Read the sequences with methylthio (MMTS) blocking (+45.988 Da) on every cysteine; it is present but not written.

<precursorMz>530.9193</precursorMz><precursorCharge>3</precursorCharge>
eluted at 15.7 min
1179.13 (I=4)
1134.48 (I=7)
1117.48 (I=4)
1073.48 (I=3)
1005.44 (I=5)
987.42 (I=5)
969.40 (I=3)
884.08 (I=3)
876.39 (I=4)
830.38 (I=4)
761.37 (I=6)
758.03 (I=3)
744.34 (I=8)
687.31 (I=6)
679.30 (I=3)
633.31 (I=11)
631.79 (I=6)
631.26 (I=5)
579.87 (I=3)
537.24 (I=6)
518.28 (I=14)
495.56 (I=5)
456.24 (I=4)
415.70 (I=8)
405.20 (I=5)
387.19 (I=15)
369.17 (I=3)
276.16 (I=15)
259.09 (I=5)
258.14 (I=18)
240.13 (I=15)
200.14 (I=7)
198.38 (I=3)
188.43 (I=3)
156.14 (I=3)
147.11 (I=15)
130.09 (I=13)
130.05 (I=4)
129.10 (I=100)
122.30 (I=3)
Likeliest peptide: AKEKEEDQDLEEK
Certainty: very high, 99%
PTMs: none
Formula: C65H107N17O29
Mass error: -3.8 ppm
Matched intensity: 80%
Backbone bonds with an ion: 11 of 12
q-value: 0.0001
Species: Marchantia polymorpha
Ion assignments:
1179.13 (I=4) ?
1134.48 (I=7) y9
1117.48 (I=4) ?
1073.48 (I=3) b9
1005.44 (I=5) y8
987.42 (I=5) y8-H2O
969.40 (I=3) ?
884.08 (I=3) ?
876.39 (I=4) y7
830.38 (I=4) b7
761.37 (I=6) y6
758.03 (I=3) ?
744.34 (I=8) y6-NH3
687.31 (I=6) y11-H2O²⁺
679.30 (I=3) ?
633.31 (I=11) y5
631.79 (I=6) y10²⁺
631.26 (I=5) ?
579.87 (I=3) ?
537.24 (I=6) b9²⁺
518.28 (I=14) y4
495.56 (I=5) ?
456.24 (I=4) ?
415.70 (I=8) b7²⁺
405.20 (I=5) y3
387.19 (I=15) y3-H2O
369.17 (I=3) ?
276.16 (I=15) y2
259.09 (I=5) internal EE
258.14 (I=18) y2-H2O
240.13 (I=15) ?
200.14 (I=7) b2
198.38 (I=3) ?
188.43 (I=3) ?
156.14 (I=3) ?
147.11 (I=15) y1
130.09 (I=13) y1-NH3
130.05 (I=4) ?
129.10 (I=100) y1-H2O
122.30 (I=3) ?

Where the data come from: Species: Marchantia polymorpha. Protein cleavage by trypsin. Instrument and fragmentation method: Orbitrap Exploris 480, HCD.